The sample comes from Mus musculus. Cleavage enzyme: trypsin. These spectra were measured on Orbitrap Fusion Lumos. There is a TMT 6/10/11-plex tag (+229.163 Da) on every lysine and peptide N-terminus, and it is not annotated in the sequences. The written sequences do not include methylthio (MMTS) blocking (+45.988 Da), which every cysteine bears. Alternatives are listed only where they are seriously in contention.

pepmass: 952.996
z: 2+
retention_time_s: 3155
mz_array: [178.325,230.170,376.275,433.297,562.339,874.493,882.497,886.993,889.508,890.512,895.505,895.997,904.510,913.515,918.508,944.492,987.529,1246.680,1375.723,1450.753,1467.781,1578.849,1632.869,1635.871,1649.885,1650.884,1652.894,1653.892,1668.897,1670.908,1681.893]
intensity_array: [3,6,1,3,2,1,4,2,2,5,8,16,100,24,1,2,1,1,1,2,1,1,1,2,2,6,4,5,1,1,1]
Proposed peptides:
#1 TSFRVS[+79.9663]NLEEGK | 70%
#2 TS[+79.9663]FRVSNLEEGK | 10%
#3 T[+79.9663]SFRVSNLEEGK | 5%
The doubt is over which residue is modified.
Protein match: Titin (Ttn, A2ASS6) | Species: Mus musculus | Observed mass: 1903.977 Da
Fragment assignments for the first candidate:
y1 +K 376.275
y2 +G 433.297
y3 +E 562.339
y6 +NLE 918.508
y7-H3PO4 987.529
b6-H3PO4 889.508
parent-NH3 2+ 944.492
whole tag 230.170